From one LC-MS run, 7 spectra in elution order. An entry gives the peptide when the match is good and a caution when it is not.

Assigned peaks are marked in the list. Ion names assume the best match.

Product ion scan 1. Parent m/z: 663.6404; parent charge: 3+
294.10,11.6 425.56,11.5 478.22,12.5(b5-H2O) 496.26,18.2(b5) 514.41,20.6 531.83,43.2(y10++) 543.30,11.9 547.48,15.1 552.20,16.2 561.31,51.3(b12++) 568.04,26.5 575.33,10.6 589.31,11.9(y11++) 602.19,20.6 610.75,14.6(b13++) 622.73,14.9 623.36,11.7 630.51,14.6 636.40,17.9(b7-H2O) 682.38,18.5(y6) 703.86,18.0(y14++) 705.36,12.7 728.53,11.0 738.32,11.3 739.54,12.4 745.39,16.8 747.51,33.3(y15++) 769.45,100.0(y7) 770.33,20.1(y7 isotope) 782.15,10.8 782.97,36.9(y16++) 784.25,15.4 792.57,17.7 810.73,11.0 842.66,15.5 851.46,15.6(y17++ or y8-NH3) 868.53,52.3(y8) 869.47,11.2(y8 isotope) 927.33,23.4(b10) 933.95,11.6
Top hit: GTEHASASAN(+0.98)GHVSYSAVSR
Confidence: 90%
Order taken from the database: G1-H4, A7-A9, G11-H12, Y15-R20

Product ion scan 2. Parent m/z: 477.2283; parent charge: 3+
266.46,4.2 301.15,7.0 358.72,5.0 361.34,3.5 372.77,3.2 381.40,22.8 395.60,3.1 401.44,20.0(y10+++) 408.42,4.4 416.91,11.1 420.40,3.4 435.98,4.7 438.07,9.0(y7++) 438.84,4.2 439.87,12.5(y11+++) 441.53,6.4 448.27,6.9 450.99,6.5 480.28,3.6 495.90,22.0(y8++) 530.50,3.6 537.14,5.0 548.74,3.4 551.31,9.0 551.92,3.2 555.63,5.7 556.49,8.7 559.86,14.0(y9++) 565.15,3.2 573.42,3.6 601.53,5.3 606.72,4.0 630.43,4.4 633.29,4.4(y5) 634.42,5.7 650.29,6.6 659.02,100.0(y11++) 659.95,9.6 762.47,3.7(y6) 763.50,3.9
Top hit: IDT(-18.01)QDIEASHYR
Confidence: 65%
Lower-ranked matches: ID(-18.01)TQDIEASHYR (prob. 20%)
Too few site-determining ions to place the modification firmly.

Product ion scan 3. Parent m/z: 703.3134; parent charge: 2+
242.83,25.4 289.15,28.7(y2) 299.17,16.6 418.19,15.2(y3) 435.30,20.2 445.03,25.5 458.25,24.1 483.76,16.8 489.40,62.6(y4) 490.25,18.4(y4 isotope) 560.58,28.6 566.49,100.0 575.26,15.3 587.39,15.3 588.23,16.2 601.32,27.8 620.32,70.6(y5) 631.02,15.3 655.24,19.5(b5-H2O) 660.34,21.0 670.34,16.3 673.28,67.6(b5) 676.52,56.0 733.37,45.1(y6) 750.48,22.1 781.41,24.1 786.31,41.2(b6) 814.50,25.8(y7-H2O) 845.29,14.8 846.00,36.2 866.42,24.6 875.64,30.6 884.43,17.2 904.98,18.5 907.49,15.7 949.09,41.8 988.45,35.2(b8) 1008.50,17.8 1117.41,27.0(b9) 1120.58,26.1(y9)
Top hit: (+27.99)-EQQC(+57.02)VIMAENR
Confidence: 90%
Order taken from the database: E1-Q2, Q3-V5, N10-R11

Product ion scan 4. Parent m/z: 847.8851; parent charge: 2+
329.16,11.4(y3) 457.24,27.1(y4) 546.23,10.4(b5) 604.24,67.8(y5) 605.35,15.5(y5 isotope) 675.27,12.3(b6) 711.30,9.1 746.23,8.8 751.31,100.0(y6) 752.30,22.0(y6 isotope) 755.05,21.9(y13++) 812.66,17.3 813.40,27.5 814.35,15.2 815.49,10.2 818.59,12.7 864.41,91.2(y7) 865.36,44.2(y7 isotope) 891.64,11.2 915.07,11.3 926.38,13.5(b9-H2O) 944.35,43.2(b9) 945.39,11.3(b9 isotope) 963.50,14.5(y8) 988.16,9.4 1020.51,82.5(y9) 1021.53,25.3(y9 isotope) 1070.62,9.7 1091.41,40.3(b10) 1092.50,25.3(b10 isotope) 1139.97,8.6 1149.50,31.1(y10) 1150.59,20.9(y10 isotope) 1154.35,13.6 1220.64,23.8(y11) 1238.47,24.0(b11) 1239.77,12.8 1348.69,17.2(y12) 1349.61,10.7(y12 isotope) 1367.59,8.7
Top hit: GEC(+57.02)QAEGVLFFQGD(-18.01)R
Confidence: 85%
Order taken from the database: G1-E2, G13-R15

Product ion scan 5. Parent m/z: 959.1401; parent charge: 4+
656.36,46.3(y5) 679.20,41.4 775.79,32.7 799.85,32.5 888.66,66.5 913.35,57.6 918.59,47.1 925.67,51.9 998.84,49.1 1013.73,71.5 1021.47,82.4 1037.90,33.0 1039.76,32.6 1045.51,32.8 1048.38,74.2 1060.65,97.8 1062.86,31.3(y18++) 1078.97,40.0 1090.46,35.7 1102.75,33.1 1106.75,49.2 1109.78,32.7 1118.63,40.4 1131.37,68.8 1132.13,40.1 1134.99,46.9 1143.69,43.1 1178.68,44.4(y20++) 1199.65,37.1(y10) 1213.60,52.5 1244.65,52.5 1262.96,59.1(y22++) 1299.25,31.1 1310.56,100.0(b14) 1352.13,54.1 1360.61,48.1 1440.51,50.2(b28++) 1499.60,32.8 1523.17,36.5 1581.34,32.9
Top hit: ADPGTPGEAEGPAC(+57.02)PAAC(+57.02)VC(+57.02)SYDDDADELSVFC(+57.02)SSR
Confidence: 90%
Peptide ends: one end was not made by the enzyme
Order taken from the database: A1-C14, P15-A16, A17-C18, V19-A26, D27-E28, L29-V31, F32-R36

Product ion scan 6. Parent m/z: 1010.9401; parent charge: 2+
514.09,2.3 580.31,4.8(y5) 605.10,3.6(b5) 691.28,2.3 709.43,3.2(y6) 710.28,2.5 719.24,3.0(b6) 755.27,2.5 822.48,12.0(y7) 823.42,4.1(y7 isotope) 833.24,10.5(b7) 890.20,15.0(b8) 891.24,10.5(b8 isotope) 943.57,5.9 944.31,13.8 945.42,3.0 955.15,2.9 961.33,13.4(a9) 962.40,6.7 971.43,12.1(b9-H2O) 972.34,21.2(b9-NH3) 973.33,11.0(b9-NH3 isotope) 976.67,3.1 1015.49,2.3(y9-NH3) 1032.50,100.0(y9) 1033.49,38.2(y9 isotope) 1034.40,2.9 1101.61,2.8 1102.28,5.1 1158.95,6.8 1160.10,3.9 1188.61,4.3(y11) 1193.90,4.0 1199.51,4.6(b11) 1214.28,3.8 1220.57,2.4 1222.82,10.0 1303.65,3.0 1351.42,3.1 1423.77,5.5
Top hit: C(+39.99)GPC(+57.02)FNNGVPILEGTSC(+57.02)R
Confidence: 35%

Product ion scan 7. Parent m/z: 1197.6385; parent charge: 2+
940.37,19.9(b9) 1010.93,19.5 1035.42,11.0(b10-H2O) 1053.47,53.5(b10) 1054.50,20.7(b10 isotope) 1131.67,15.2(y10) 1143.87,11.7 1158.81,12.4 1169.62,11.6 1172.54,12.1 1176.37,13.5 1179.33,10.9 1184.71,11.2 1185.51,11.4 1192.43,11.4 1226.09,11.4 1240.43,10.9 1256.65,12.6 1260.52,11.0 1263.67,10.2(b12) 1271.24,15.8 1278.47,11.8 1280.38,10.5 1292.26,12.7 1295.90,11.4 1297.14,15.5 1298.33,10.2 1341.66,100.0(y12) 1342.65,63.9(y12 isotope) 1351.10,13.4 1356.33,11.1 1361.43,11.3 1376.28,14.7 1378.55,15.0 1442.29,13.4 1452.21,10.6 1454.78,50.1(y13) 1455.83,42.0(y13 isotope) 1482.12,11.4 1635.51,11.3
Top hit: VPTADLEDVLPLAEDITNILSK(+27.99)
Confidence: 20%
Lower-ranked matches: VPTADLEDVLPLAEDITNILS(+27.99)K (prob. 15%); VPTADLEDVLPLAEDIT(+27.99)NILSK (prob. 5%)
Too few site-determining ions to place the modification firmly.

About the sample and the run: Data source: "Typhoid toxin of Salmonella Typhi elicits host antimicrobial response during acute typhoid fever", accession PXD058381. The sample derives from Homo sapiens. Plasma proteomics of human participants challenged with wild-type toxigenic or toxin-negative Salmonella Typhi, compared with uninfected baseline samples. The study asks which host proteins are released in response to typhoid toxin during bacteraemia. The enzyme used for digestion was trypsin. Recorded with CID fragmentation (instrument: LTQ Orbitrap Elite). Fragment m/z values are accurate only to about 0.5.